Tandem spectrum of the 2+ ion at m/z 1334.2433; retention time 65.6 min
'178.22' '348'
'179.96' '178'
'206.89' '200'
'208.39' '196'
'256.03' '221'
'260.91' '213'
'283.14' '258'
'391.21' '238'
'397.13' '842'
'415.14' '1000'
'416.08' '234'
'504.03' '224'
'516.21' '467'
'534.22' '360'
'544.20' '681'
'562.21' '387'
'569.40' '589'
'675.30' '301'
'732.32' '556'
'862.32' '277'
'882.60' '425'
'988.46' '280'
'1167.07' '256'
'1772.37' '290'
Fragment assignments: y5+ = 569.40, y8+ +LSL = 882.60, b4+ = 415.14, b5+ +F = 562.21, b6+ +I = 675.30, b7+ +G = 732.32, b4-H2O+ = 397.13, b5-H2O+ = 544.20, a5+ = 534.22, internal PAN = 283.14
Assignment: [-17.0265]-QTDSFIGLPTPANSLFILSLPLVIK, 0.90
Formula: C127H203N27O35
Calculated monoisotopic mass: 2666.4935 Da
Precursor error: -8.0 ppm
Explained intensity: 60%
Bonds covered: 6 of 24
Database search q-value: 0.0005

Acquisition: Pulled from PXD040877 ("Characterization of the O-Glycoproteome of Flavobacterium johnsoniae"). Species sampled: Flavobacterium johnsoniae UW101. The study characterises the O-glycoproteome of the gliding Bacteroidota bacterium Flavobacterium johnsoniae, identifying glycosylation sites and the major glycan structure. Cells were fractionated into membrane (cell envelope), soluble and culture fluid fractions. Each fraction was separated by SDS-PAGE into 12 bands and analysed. The sample: strain: UW101; material: soluble fraction; extract: SDS-PAGE gel bands, trypsin digest. Protease: trypsin. Acquisition instrument: Orbitrap Fusion Lumos.